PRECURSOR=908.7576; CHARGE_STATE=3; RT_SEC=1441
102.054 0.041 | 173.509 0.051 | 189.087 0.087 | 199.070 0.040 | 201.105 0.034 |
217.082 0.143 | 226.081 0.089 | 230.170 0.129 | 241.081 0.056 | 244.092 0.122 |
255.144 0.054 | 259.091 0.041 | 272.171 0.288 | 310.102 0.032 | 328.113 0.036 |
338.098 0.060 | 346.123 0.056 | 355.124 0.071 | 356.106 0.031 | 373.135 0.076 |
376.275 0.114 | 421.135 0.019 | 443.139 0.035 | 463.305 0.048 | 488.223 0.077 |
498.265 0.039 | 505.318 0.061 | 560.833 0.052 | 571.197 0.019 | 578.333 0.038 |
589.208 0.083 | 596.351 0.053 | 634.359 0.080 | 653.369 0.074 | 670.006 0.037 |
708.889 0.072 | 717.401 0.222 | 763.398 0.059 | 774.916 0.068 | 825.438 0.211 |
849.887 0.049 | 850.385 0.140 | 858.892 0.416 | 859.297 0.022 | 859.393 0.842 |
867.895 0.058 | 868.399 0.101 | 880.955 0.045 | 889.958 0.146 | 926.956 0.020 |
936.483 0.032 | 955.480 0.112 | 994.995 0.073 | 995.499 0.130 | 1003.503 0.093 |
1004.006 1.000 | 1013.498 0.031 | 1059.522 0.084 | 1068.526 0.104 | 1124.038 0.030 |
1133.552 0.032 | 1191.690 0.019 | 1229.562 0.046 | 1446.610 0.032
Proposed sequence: SEENEEPMETDQNAK[TMT6plex]EEEK[TMT6plex] (0.99)
Modifications: a TMT 6/10/11-plex tag on K15 and a TMT 6/10/11-plex tag on K19; Calculated monoisotopic mass: 2723.2485 Da; Share of listed intensity explained: 59%; Species: Homo sapiens; Precursor neutral mass: 2723.251 Da; Stretches of unproven order: S1-E2, N4-E5
Interpreted peaks:
* 102.05 = immonium E
* 189.09 = a2
* 199.07 = b2-H2O
* 217.08 = b2
* 226.08 = internal EN-H2O
* 230.17 = tag ion
* 241.08 = internal EE-H2O
* 244.09 = internal EN
* 259.09 = internal EE
* 328.11 = b3-H2O
* 346.12 = b3
* 355.12 = internal EEN-H2O
* 373.14 = internal EEN
* 376.28 = y1
* 443.14 = b4-NH3
* 505.32 = y2
* 560.83 = y5(2+)
* 571.20 = b5-H2O
* 589.21 = b5
* 596.35 = y6(2+)
* 634.36 = y3
* 653.37 = y7(2+)
* 708.89 = y8-NH3(2+)
* 717.40 = y8(2+)
* 763.40 = y4
* 774.92 = y9(2+)
* 825.44 = y10(2+)
* 880.96 = y11-H2O(2+)
* 889.96 = y11(2+)
* 955.48 = y12(2+)
* 995.00 = y13-H2O(2+)
* 995.50 = y13-NH3(2+)
* 1004.01 = y13(2+)
* 1059.52 = y14-H2O(2+)
* 1068.53 = y14(2+)
* 1124.04 = y15-H2O(2+)
* 1191.69 = y6

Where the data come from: Derived from Homo sapiens. Sample details: material: pituitary tumour tissue; clinical group: non-functioning pituitary tumour; extract: TiO2 phosphopeptide enrichment; tmt channels: non-invasive/non-recurrent (126), invasive (127, 129), recurrent (130); fraction: bRPLC fraction 12. Digestion of the proteins employed trypsin. The measurements used LTQ Orbitrap as the mass spectrometer and HCD for fragmentation.